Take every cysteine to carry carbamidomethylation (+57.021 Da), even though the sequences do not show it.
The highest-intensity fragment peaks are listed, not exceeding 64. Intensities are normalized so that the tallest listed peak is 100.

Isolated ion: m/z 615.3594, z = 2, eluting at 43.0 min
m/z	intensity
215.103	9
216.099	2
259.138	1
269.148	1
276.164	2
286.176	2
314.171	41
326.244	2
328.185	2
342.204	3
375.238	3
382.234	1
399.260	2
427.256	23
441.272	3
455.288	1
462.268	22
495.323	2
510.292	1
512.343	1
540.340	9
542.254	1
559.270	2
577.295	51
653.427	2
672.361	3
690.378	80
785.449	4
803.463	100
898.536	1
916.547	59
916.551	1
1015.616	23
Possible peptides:
1) DVVILLDSVTR, almost certain, 99%
Molecular formula: C54H96N14O18
Share of listed intensity explained: 96%
Backbone bonds with an ion: 8 of 10
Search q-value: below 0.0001
Taxon: Caulobacter vibrioides
Measured neutral mass: 1228.704 Da
Order not shown by the fragments: D1-V2, T10-R11
Assigned peaks:
215.103	9	b2
216.099	2	unknown
259.138	1	y2-NH3
269.148	1	unknown
276.164	2	y2
286.176	2	a3
314.171	41	b3
326.244	2	VIL internal
328.185	2	unknown
342.204	3	LLD internal
375.238	3	y3
382.234	1	unknown
399.260	2	a4
427.256	23	b4
441.272	3	unknown
455.288	1	ILLD internal
462.268	22	y4
495.323	2	unknown
510.292	1	unknown
512.343	1	a5
540.340	9	b5
542.254	1	unknown
559.270	2	unknown
577.295	51	y5
653.427	2	b6
672.361	3	unknown
690.378	80	y6
785.449	4	y7-H2O
803.463	100	y7
898.536	1	y8-H2O
916.547	59	y8
916.551	1	unknown
1015.616	23	y9

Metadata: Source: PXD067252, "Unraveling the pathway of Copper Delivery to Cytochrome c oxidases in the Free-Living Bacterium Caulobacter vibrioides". The biological material was derived from Caulobacter vibrioides NA1000. Experimental condition: strain: NA1000; material: whole cells. Proteins were digested with trypsin. For these measurements the instrument was timsTOF Pro.